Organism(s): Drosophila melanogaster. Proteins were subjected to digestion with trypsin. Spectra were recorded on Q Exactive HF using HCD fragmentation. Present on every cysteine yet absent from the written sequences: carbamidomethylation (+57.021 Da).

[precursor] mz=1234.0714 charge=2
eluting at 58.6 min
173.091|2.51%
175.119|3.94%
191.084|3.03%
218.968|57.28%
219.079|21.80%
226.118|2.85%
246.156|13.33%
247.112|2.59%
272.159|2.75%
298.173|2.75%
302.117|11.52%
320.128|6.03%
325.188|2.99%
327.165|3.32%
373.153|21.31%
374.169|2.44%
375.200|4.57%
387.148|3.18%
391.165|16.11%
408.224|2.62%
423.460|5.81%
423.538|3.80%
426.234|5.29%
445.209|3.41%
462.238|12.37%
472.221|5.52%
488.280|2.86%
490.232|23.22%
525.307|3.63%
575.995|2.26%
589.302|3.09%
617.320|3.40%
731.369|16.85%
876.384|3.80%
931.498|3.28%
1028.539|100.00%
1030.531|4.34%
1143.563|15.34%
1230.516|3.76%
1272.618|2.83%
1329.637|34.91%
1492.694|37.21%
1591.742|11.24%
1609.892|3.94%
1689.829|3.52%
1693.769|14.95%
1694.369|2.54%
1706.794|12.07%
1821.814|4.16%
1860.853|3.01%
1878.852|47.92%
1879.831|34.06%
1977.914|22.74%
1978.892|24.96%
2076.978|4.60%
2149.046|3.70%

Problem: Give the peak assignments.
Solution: 175.119 is y1 +R; 246.156 is y2 +A; 375.200 is y3 +E; 488.280 is y4 +L; 617.320 is y5 +E; 731.369 is y6 +N; 931.498 is y8 +TV; 1028.539 is y9 +P; 1143.563 is y10 +D; 1272.618 is y11 +E; 1329.637 is y12 +G; 1492.694 is y13 +Y; 1591.742 is y14 +V; 1706.794 is y15 +D; 1821.814 is y16 +D; 1878.852 is y17 +G; 1977.914 is y18 +V; 2076.978 is y19 +V; 219.079 is b2 +M(+15.99)A; 320.128 is b3 +T; 391.165 is b4 +A; 490.232 is b5 +V; 589.302 is b6 +V; 876.384 is b9 +GDD; 1860.853 is y17-18; 302.117 is b3-18; 327.165 is b4-64; 373.153 is b4-18; 426.234 is b5-64; 472.221 is b5-18; 525.307 is b6-64; 191.084 is a2; 462.238 is a5; 173.091 is AT internal; 272.159 is TAV internal

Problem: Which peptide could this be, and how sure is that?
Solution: M(+15.99)ATAVVGDDVYGEDPTVNELEAR
Assignment confidence: 99%

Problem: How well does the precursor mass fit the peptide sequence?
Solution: The theoretical value, m/z 1234.0683, yields a relative error of +2.5 ppm.

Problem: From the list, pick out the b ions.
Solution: b2, b3, b4, b5, b6 and b9.